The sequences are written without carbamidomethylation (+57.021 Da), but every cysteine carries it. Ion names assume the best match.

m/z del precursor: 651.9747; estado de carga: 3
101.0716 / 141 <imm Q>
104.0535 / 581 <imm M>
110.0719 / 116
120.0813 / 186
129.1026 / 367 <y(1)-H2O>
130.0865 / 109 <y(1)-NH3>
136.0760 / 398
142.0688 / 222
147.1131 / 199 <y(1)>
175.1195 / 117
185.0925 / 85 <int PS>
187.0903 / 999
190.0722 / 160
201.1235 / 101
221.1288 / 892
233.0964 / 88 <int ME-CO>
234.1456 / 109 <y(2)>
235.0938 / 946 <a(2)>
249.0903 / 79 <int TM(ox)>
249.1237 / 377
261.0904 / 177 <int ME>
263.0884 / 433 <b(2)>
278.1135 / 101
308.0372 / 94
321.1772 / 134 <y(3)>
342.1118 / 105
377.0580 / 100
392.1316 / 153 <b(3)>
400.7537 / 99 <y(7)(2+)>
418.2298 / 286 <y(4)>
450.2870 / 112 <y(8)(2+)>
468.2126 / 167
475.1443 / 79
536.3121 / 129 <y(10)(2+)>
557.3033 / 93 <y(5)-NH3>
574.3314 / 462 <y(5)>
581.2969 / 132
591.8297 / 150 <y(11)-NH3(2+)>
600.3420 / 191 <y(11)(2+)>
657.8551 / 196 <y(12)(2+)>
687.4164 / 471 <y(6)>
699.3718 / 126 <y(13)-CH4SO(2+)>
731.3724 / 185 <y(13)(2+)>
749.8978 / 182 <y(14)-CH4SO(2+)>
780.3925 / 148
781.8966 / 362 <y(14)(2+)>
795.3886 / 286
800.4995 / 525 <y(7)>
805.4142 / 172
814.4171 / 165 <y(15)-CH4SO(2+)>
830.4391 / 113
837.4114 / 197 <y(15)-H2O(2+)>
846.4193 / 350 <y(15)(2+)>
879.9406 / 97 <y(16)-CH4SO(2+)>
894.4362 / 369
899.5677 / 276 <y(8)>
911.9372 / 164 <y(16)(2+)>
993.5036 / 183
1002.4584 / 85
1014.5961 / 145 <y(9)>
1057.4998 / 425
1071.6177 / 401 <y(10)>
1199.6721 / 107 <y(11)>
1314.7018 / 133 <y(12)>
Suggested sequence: MMETM(ox)DQGDVIIRPSSK
Est. probability: 0.99
Modifications: oxidation on M5
Formula: C79H136N22O29S3
Theoretical neutral mass: 1952.9006 Da
Matched intensity: 60%
Backbone bonds with an ion: 16 of 16
Protein: Transcription elongation factor SPT6 (SUPT6H, Q7KZ85)
Location: 1346-1362
Species: Homo sapiens
Observed mass: 1952.902 Da
Residues whose order the peaks leave open: none

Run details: Taxon: Homo sapiens. Recorded for this sample: material: bladder tissue; method: LC-MS/MS, Q Exactive HF. Digestion: trypsin. The data were collected using HCD fragmentation.